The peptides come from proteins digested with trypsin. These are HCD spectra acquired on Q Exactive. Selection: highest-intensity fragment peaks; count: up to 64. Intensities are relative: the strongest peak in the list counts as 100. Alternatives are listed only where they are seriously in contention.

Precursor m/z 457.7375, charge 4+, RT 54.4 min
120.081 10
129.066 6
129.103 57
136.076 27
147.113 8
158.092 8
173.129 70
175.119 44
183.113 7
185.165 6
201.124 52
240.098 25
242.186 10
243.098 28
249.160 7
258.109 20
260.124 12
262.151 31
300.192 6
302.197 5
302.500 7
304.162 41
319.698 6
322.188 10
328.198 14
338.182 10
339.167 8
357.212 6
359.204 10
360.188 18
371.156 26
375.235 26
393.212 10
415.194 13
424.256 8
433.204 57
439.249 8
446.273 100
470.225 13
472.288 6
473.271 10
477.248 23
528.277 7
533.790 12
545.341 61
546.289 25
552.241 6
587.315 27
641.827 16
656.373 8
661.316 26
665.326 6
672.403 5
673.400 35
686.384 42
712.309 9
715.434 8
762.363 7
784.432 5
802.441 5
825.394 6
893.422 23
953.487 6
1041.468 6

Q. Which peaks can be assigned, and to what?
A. y1 +R at 175.119, y2 +E at 304.162, y3 +E at 433.204, y4 +L at 546.289, y5 +D at 661.316, y6 +T at 762.363, b2 +LK at 242.186, b3 +N[Deamidated] at 357.212, b8 at 953.487, b8 2+ at 477.248, b9 2+ +I at 533.790, b11 2+ +TD at 641.827, y1-NH3 at 158.092, y3-H2O at 415.194, y4-H2O at 528.277

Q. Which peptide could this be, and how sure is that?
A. {"LKN[Deamidated]KHEAMITDLEER": "95%"}

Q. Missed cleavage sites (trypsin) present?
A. Cleavage was missed after K2 and K4, for a total of 2.

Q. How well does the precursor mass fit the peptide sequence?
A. The calculated m/z is 457.7372, so the error is +0.7 ppm.